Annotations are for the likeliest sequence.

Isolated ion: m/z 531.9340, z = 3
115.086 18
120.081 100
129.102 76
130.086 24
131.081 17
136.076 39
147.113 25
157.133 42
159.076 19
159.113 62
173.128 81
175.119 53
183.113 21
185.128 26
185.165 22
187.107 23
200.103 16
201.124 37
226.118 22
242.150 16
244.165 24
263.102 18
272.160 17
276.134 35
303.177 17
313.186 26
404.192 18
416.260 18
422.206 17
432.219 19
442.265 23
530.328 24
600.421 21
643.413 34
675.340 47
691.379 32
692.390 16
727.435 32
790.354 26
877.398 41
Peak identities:
ion	m/z
y1 +R	175.12
y3 +QI	416.26
y6 +GSD	675.34
y8 +SD	877.40
b2 +TV	201.12
b2-H2O	183.11
a2	173.13
internal FQQ	404.19
F immonium	120.08
Matches:
1. TVFQQISDGSDQIR - strong, 90%
Modifications: none; Molecular formula: C67H108N20O25; Theoretical neutral mass: 1592.7794 Da; Explained intensity: 33%; Backbone bonds with an ion: 5 of 13; Residues the ladder does not order: T1-V2, F3-I6, S7-D8, G9-D11, Q12-I13

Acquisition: Enzyme: trypsin. Instrument: Q Exactive; fragmentation: HCD.